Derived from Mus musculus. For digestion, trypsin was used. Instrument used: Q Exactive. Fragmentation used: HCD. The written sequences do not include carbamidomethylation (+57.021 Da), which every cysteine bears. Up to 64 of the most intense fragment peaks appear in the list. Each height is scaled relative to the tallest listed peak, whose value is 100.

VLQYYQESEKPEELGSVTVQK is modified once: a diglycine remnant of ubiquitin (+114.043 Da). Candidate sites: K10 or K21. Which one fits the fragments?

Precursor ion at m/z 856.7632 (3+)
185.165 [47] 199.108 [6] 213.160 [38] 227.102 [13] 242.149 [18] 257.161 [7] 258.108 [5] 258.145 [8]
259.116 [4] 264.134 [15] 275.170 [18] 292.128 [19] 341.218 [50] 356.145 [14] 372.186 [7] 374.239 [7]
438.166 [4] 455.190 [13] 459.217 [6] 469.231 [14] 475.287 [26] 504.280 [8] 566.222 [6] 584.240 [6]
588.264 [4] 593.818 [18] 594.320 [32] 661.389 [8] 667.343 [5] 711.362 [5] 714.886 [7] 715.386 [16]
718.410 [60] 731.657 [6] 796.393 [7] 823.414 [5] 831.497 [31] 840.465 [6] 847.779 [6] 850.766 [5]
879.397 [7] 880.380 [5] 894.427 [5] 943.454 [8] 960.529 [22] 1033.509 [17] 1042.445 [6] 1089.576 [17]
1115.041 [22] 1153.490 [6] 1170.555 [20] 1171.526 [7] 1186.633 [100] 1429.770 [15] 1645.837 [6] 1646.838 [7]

It sits on K10: VLQYYQESEK[GG]PEELGSVTVQK. The assignment to K10 agrees with y7 at 718.410, y8 at 831.497 and y11 at 1186.633, while the assignment to K21 does not.

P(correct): 99%
What each peak is:
- 185.17: a2
- 199.11: int. PE-CO
- 213.16: b2
- 227.10: int. PE
- 242.15: int. LQ
- 257.16: y2-H2O
- 258.11: int. QE
- 258.15: y2-NH3
- 264.13: int. QY-CO
- 275.17: y2
- 292.13: int. QY
- 341.22: b3
- 356.15: int. PEE
- 372.19: int. EK[GG]
- 374.24: y3
- 455.19: int. QYY
- 459.22: int. SEK[GG]
- 469.23: int. PEEL
- 475.29: y4
- 504.28: b4
- 588.26: int. ESEK[GG]
- 593.82: y11++
- 661.39: y6
- 667.34: b5
- 714.89: y12++
- 718.41: y7
- 831.50: y8
- 850.77: prec-H2O+++
- 960.53: y9
- 1089.58: y10
- 1186.63: y11